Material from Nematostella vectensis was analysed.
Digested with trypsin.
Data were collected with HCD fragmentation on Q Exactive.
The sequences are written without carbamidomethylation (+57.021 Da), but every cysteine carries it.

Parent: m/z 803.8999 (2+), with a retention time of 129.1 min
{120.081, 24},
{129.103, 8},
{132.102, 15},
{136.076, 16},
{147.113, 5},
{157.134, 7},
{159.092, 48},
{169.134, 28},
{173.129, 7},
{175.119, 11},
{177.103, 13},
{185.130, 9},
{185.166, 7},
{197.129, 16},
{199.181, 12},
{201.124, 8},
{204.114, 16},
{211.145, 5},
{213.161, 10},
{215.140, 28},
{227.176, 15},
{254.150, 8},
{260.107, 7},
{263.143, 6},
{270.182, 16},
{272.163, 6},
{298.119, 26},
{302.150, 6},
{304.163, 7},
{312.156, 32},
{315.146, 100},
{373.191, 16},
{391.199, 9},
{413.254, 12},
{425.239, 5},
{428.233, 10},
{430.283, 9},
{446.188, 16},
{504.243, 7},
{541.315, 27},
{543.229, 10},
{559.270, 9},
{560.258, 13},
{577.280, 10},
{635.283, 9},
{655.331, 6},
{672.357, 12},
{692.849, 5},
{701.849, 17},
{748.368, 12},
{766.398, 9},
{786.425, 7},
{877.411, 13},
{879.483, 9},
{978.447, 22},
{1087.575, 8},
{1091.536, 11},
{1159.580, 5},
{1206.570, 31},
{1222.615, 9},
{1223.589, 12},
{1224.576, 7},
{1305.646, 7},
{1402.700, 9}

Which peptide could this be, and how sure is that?
GFPVDLTELMAEER (prob. 99%)

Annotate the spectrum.
120.081 [imm. F] | 175.119 [y1] | 177.103 [a2] | 302.150 [b3] | 304.163 [y2] | 312.156 [int PVD] | 425.239 [int PVDL] | 504.243 [y4] | 635.283 [y5] | 655.331 [int PVDLTE] | 692.849 [y12-H2O++] | 701.849 [y12++] | 748.368 [y6] | 877.411 [y7] | 1091.536 [y9] | 1206.570 [y10] | 1305.646 [y11] | 1402.700 [y12]

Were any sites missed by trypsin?
Zero.

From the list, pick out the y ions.
y1, y2, y4, y5, y6, y7, y9, y10, y11 and y12.

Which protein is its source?
Alanine--tRNA ligase (NEMVEDRAFT_v1g189992, A7SHU9), residues 417 to 430.